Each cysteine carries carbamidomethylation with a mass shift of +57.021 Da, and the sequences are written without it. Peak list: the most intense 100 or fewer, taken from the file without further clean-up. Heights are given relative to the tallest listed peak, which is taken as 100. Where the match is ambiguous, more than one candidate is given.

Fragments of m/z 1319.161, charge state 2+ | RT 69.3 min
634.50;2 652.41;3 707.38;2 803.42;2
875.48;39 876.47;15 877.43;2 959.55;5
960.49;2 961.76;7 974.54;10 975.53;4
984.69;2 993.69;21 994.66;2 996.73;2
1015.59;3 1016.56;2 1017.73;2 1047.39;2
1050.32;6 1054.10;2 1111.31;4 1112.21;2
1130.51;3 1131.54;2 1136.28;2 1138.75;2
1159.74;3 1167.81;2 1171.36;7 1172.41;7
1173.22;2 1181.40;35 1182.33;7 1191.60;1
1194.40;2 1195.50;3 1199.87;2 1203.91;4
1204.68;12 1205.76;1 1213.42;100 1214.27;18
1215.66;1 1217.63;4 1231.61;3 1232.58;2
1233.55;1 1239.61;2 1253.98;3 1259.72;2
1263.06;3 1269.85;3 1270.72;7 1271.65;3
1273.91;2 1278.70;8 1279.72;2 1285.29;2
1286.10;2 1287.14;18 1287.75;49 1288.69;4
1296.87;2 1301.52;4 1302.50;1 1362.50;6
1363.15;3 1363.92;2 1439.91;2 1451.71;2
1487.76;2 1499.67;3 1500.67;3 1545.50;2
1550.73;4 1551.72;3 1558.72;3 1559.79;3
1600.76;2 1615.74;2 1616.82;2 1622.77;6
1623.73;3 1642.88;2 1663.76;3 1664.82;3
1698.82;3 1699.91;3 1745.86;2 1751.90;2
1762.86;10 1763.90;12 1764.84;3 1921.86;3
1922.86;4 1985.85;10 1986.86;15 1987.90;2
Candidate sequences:
1. LVPGTALPHEGSM[Oxidation]NSGVVPACARSTL 0.99
Molecular formula: C111H185N33O37S2 | Bonds covered: 8 of 25 | Protein: Monocyte differentiation antigen CD14 (CD14, P08571) | Organism: Homo sapiens | Observed mass: 2636.307 Da | Residues the ladder does not order: L1-V2, P3-L7, P8-E10, G11-N14, G16-V17, P19-A20, C21-L26
Ions assigned: 652.41: b(7)+; 707.38: y(6)+; 875.48: y(8)+; 876.47: y(8)+ 13C; 974.54: y(9)+; 975.53: y(9)+ 13C; 993.69: y(19)++; 1015.59: b(10)+; 1016.56: b(10)+ 13C; 1130.51: y(11)+; 1131.54: y(11)+ 13C; 1213.42: y(24)++; 1217.63: y(12)+; 1278.70: a(13)+; 1622.77: y(16)+; 1623.73: y(16)+ 13C; 1663.76: b(17)+; 1664.82: b(17)+ 13C; 1762.86: b(18)+; 1763.90: b(18)+ 13C; 1985.85: y(19)+; 1986.86: y(19)+ 13C

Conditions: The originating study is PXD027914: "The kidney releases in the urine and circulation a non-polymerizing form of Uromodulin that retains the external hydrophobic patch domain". The sample analysed here came from Homo sapiens. Recorded for this sample: method: Orbitrap Fusion Lumos, chymotrypsin digest, CID. Protein cleavage by chymotrypsin. Fragmentation method: CID. MS2 resolution: low (0.5 m/z tolerance).